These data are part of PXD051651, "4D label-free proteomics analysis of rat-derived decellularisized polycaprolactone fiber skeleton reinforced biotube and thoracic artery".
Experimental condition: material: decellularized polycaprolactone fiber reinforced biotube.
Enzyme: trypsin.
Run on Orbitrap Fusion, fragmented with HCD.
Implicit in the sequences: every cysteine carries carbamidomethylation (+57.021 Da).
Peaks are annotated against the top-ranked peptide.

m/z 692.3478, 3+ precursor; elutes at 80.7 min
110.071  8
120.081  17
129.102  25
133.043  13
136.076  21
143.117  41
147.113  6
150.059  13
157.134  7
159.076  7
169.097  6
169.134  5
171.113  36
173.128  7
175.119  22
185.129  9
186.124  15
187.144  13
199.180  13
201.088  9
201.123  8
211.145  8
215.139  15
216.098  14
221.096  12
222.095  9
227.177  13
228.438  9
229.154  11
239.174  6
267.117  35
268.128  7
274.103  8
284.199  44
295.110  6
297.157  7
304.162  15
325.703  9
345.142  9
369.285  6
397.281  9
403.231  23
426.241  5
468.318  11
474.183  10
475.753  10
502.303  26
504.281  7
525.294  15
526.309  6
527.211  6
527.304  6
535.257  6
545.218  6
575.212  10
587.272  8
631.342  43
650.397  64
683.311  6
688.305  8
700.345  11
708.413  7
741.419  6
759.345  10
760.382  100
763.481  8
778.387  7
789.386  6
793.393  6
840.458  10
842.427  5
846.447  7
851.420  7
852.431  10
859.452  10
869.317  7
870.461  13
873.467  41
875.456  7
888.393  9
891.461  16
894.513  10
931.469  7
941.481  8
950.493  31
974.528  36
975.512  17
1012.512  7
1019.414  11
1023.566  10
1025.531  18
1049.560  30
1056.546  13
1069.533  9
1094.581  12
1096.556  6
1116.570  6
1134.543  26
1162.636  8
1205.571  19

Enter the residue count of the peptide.
Number of residues: 19.

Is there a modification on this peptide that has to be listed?
No, there is none to report.

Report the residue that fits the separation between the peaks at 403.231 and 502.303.
The observed gap, 99.072, agrees with the residue mass of valine (V), 99.068.

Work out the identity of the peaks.
- imm. C(cam), 133.043
- a2, 143.117
- b2, 171.113
- y1, 175.119
- int. ASD, 274.103
- b3, 284.199
- y2, 304.162
- int. ASDA, 345.142
- a4, 369.285
- b4, 397.281
- y3, 403.231
- b5, 468.318
- y4, 502.303
- y5, 631.342
- b8, 741.419
- y6, 760.382
- b9-H2O, 852.431
- b9, 870.461
- y7, 873.467
- b10, 941.481
- y8, 974.528
- y9, 1134.543
- y10, 1205.571

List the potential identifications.
1. AVLLASDAEACTLEEVVER: secure, 99%

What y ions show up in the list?
y1, y2, y3, y4, y5, y6, y7, y8, y9 and y10.

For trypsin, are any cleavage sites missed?
No site was missed.